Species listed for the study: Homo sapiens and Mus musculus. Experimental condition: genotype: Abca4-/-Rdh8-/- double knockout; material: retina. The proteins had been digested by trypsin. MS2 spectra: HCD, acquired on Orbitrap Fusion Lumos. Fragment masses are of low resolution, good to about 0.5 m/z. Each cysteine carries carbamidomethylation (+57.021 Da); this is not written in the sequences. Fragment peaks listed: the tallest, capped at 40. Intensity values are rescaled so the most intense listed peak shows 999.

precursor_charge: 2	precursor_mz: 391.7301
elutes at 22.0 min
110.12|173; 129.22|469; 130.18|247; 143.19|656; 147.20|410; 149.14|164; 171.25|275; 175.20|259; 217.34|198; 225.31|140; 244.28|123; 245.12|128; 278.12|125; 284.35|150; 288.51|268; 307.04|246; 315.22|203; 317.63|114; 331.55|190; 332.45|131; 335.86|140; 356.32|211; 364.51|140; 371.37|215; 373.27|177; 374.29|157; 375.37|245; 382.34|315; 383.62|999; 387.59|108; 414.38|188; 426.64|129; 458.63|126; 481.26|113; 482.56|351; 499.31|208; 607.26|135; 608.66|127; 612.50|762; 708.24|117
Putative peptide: AVLQSHK (prob. 99%)
Mods: none
Formula: C34H59N11O10
Theoretical neutral mass: 781.4446 Da
Error: +1.3 ppm
Residues the ladder does not order: S5-H6
Marked peaks: 110.12: imm(H), 129.22: y1-H2O+, 143.19: a2+, 147.20: y1+, 171.25: b2+, 284.35: y2+ or b3+, 307.04: y5++, 356.32: y6++, 371.37: y3+, 382.34: precursor-H2O++, 499.31: y4+, 612.50: y5+